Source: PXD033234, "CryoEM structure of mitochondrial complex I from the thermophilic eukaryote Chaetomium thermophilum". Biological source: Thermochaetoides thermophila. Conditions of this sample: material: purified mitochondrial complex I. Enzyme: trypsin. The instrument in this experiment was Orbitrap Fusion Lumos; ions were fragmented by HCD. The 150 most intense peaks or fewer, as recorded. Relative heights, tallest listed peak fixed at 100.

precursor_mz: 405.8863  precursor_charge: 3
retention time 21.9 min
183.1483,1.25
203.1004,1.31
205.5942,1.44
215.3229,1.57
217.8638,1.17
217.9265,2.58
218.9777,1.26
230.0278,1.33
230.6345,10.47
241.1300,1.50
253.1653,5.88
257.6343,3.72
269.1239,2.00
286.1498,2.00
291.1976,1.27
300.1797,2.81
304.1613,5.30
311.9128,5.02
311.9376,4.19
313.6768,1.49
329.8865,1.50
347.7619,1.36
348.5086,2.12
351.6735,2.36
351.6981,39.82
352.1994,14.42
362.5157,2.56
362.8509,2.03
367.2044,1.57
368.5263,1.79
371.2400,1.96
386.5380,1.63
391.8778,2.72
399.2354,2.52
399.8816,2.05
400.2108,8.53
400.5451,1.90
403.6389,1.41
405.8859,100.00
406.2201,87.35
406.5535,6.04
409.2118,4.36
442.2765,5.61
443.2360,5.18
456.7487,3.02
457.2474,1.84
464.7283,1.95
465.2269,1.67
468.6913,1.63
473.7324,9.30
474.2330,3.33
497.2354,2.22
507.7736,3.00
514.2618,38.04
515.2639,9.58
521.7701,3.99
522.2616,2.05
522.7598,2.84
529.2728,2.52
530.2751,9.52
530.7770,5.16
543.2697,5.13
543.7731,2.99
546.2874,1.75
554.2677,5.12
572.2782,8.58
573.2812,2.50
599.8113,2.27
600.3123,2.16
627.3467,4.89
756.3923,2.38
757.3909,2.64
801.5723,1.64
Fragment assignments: 230.63 y3^2, 253.17 b2-NH3, 257.63 b4^2, 286.15 y2-H2O, 304.16 y2, 351.70 y5^2, 352.20 y5^2 M+1, 371.24 a3, 399.24 b3, 399.88 p-H2O^3, 400.21 p-NH3^3, 400.55 p-NH3^3 M+1, 405.89 p^3, 406.22 p^3 M+1, 406.55 p^3 M+2, 409.21 y6^2, 443.24 y3-NH3, 456.75 b7^2, 457.25 b7^2 M+1, 464.73 y7-H2O^2, 465.23 y7-H2O^2 M+1, 473.73 y7^2, 474.23 y7^2 M+1, 497.24 b4-NH3, 514.26 b4, 515.26 b4 M+1, 543.27 y8-NH3^2, 543.77 y8-NH3^2 M+1, 572.28 y4-NH3, 573.28 y4-NH3 M+1, 627.35 b5, 756.39 b6
Possible identities:
1) LREDLERER | secure
Monoisotopic mass: 1214.6367 Da; Error: +0.3 ppm; Explained intensity: 79%; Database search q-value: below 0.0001; Source protein: Guanine nucleotide-binding protein subunit gamma (CTHT_0069370, G0SHB0); Location: 138-146; Organism: Chaetomium thermophilum; Measured neutral mass: 1214.637 Da; Order not fixed by the main ion series: L1-R2, E8-R9